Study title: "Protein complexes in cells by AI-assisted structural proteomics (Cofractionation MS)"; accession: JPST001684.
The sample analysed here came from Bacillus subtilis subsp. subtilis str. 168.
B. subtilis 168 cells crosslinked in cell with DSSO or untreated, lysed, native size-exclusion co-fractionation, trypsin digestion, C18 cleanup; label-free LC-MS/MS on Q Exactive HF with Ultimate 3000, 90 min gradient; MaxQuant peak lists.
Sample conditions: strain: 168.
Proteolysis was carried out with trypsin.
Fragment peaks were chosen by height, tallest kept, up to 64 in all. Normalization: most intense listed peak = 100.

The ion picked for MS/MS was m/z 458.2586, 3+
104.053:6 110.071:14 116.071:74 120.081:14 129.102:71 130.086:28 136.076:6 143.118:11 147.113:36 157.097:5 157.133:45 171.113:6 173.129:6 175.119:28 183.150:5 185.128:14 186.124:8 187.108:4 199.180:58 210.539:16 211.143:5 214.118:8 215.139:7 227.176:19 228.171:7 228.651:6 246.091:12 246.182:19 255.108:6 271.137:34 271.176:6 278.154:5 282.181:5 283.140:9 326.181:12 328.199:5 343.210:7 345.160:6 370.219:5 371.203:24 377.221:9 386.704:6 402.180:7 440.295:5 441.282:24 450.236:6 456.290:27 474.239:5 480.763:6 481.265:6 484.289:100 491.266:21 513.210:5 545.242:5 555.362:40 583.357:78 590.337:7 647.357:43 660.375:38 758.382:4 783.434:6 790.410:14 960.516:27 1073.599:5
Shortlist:
1. DRVLVE(me)GVNMVK - highly likely, 90%
PTMs: methylation on E6
Monoisotopic mass: 1371.7544 Da
Share of listed intensity explained: 49%
Bond coverage: 9 of 11
Species: Bacillus subtilis
Neutral mass: 1371.754 Da
Identified fragments: y1+ = 147.113; y2+ = 246.182; y3+ = 377.221; y4+ = 491.266; y5+ = 590.337; y6+ = 647.357; y7+ = 790.410; b3+ = 371.203; b4+ = 484.289; b5+ = 583.357; b7+ = 783.434; y1-H2O+ = 129.102; y1-NH3+ = 130.086; y2-H2O+ = 228.171; y4-NH3+ = 474.239; y7-H2O++ = 386.704; b2-NH3+ = 255.108; a3+ = 343.210; a4+ = 456.290; a5+ = 555.362; VNM internal = 345.160; GVNM internal = 402.180; immonium M = 104.053